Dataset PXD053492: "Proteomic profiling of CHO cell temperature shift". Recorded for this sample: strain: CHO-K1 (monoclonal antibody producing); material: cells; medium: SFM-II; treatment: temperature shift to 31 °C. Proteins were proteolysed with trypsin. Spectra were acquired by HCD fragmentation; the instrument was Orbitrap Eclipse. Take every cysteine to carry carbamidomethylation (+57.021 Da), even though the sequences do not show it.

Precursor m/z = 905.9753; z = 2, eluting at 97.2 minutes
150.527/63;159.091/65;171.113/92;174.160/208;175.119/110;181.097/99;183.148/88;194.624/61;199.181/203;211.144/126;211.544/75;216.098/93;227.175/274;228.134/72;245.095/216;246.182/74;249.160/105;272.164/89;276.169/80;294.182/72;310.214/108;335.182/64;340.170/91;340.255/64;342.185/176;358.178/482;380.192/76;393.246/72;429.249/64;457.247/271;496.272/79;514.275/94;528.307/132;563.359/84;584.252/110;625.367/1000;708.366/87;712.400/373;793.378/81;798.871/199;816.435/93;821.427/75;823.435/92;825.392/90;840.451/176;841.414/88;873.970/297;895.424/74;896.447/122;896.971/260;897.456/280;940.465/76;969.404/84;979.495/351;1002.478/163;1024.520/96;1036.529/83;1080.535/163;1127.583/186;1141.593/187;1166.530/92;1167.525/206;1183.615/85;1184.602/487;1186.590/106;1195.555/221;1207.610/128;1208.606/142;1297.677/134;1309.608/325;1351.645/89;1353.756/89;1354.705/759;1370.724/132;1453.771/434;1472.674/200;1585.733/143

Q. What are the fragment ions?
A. 246.182 -> y2, 528.307 -> y5, 625.367 -> y6, 712.400 -> y7, 840.451 -> y8, 1127.583 -> y10, 1184.602 -> y11, 1297.677 -> y12, 1354.705 -> y13, 1453.771 -> y14, 245.095 -> b2, 358.178 -> b3, 457.247 -> b4, 514.275 -> b5, 1186.590 -> b11, 823.435 -> y8-17, 181.097 -> b2-64, 294.182 -> b3-64, 340.170 -> b3-18, 393.246 -> b4-64, 429.249 -> a4, 896.971 -> prec-18(2+), 897.456 -> prec-17(2+), 171.113 -> int. GL, 183.148 -> int. PI-28, 211.144 -> int. PI, 216.098 -> int. QS, 228.134 -> int. QV, 310.214 -> int. PIV, 380.192 -> int. PPGQ, 159.091 -> Imm-W

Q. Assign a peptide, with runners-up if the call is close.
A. M[+15.9949]PIVGLGTWQSPPGQVK
Estimated confidence: 99%

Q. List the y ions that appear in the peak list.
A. y2, y5, y6, y7, y8, y10, y11, y12, y13 and y14.